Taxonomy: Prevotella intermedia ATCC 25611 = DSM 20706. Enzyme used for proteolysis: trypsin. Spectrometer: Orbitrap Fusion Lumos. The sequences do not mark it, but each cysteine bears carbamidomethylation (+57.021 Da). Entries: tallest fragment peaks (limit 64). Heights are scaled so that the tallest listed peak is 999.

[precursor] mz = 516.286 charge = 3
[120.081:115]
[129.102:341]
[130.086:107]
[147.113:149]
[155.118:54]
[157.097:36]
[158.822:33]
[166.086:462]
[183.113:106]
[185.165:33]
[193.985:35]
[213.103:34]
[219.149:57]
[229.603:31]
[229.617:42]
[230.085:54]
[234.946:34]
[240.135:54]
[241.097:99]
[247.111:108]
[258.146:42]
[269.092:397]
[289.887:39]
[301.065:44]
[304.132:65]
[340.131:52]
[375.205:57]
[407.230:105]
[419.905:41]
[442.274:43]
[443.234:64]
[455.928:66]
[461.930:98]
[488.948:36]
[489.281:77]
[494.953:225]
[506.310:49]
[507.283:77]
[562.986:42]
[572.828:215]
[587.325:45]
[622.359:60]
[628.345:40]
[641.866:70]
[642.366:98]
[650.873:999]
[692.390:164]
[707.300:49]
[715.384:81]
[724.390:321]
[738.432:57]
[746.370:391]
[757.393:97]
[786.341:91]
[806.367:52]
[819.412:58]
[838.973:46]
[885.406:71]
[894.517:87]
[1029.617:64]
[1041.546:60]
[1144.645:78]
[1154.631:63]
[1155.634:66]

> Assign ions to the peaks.
y1 +K at 147.113, y3 +PY at 407.230, y9 at 1029.617, y10 +D at 1144.645, y10++ at 572.828, y11++ +V at 622.359, y12++ +G at 650.873, y13++ +M[+15.9949] at 724.390, b2 +VM[+15.9949] at 247.111, b3 +G at 304.132, y1-H2O at 129.102, y1-NH3 at 130.086, y12-H2O++ at 641.866, y13-CH4SO++ at 692.390, y13-H2O++ at 715.384, b2-CH4SO at 183.113, b3-CH4SO at 240.135, p-CH4SO+++ at 494.953, y12-H2O++ 13C at 642.366

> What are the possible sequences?
VM[+15.9949]GVDGAIRPKPYK
Match probability: 0.99

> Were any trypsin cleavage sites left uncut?
None present.